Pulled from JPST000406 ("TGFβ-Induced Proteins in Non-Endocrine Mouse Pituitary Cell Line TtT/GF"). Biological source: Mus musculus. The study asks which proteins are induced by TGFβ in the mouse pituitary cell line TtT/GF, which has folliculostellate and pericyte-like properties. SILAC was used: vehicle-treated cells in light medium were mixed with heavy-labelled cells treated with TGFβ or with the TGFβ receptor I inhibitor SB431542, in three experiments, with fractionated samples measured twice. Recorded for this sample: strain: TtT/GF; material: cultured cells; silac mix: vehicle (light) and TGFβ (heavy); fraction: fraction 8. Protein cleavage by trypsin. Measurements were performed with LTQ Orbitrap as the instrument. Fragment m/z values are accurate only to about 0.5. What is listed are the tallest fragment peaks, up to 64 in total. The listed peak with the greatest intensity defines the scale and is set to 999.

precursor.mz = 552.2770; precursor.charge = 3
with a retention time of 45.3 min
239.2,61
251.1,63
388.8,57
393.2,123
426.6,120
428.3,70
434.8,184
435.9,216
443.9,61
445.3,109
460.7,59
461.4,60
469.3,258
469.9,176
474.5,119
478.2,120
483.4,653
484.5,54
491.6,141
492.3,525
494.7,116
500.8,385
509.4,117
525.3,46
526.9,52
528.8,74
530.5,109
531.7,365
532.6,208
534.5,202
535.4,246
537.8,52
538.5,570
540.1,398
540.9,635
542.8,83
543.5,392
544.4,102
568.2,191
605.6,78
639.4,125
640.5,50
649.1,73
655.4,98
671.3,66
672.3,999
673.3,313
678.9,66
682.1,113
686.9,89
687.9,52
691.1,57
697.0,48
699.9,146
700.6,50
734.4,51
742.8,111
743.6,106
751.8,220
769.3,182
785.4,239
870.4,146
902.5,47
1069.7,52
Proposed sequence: THMVVSNTLEDFQK[+6.0201]
P(correct): 99%
Elemental formula: C65[13C]6H113N19O24S
Mass error: -2.2 ppm
Explained intensity: 51%
Backbone bonds with an ion: 9 of 13
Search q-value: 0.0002
Protein: Bifunctional glutamate/proline--tRNA ligase (Eprs1, Q8CGC7)
Location: 1422-1435
Protein's organism: Mus musculus
Annotation:
- y5, 672.3
- b9-H2O^2, 483.4
- b9^2, 492.3
- y8^2, 500.8
- y5 M+1, 673.3
- b4, 469.3
- y9-H2O^2, 535.4
- y6, 785.4
- b13^2, 751.8
- b8^2, 435.9
- b5, 568.2
- y7-H2O^2, 434.8
- b7, 769.3
- b8, 870.4
- y12-H2O^2, 699.9
- y6^2, 393.2
- b8-H2O^2, 426.6
- b13-H2O^2, 742.8
- b6, 655.4
- y3, 428.3
- b12-H2O^2, 678.9
- y7^2, 443.9
- b2, 239.2
- y4-H2O, 525.3